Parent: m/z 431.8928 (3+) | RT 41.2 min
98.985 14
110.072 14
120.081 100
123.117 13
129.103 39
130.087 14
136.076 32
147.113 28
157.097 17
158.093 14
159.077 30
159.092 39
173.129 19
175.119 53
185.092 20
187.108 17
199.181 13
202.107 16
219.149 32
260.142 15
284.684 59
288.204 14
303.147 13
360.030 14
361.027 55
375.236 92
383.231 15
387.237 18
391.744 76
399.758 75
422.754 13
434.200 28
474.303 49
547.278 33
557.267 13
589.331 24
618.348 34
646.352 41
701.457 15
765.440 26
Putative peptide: KC(+71.04)PFTGDVSIR - 0.75
Measured neutral mass: 1292.657 Da
Identified fragments: 120.081 (F immonium) | 158.093 (y1-NH3) | 175.119 (y1) | 288.204 (y2) | 303.147 (b2) | 375.236 (y3) | 474.303 (y4) | 547.278 (b4) | 589.331 (y5) | 646.352 (y6)

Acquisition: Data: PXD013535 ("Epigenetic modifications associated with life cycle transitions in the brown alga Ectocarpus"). The sample was sourced from Ectocarpus siliculosus. Conditions of this sample: strain: Ec32; material: histones from isolated nuclei; extract: acid-extracted histones, SDS-PAGE gel band, protease digest. Digestion was done with trypsin. Fragment spectra were generated by HCD and measured on Q Exactive HF-X.